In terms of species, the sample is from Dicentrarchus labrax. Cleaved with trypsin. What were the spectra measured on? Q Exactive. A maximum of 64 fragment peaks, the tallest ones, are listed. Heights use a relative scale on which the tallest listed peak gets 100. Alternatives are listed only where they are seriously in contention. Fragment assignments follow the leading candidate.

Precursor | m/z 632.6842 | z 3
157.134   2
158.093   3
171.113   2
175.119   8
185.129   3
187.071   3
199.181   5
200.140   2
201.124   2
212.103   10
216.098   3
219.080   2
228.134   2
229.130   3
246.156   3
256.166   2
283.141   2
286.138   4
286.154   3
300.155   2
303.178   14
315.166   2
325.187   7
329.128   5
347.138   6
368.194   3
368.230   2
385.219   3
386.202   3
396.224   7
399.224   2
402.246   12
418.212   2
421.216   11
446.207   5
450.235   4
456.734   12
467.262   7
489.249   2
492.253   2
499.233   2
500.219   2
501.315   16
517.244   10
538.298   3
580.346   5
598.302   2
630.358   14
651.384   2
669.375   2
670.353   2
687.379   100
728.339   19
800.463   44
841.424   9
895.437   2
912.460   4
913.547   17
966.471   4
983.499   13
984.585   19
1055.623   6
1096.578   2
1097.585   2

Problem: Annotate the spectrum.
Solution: 175.119 is y1 +R | 246.156 is y2 +A | 303.178 is y3 +G | 402.246 is y4 +V | 501.315 is y5 +V | 630.358 is y6 +E | 687.379 is y7 +G | 800.463 is y8 +I | 913.547 is y9 +L | 984.585 is y10 +A | 1055.623 is y11 +A | 219.080 is b2 +MS | 347.138 is b3 +Q | 446.207 is b4 +V | 517.244 is b5 +A | 728.339 is b7 +PN | 841.424 is b8 +L | 912.460 is b9 +A | 983.499 is b10 +A | 1096.578 is b11 +L | 158.093 is y1-NH3 | 229.130 is y2-NH3 | 286.154 is y3-NH3 | 385.219 is y4-NH3 | 669.375 is y7-H2O | 670.353 is y7-NH3 | 329.128 is b3-H2O | 499.233 is b5-H2O | 500.219 is b5-NH3 | 895.437 is b9-NH3 | 966.471 is b10-NH3 | 418.212 is a4 | 489.249 is a5 | 157.134 is internal LA-CO | 171.113 is internal VA | 185.129 is internal LA | 187.071 is internal GE | 200.140 is internal QV-CO | 212.103 is internal PN | 216.098 is internal SQ | 228.134 is internal QV | 256.166 is internal LAA | 283.141 is internal APN | 286.138 is internal GEV | 300.155 is internal IGE | 315.166 is internal SQV | 325.187 is internal PNL | 386.202 is internal SQVA | 396.224 is internal QVAP | 399.224 is internal IGEV | 467.262 is internal PNLAA | 580.346 is internal PNLAAL | 1097.585 is b11 isotope

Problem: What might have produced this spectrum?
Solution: {"MSQVAPNLAALIGEVVGAR": 0.99}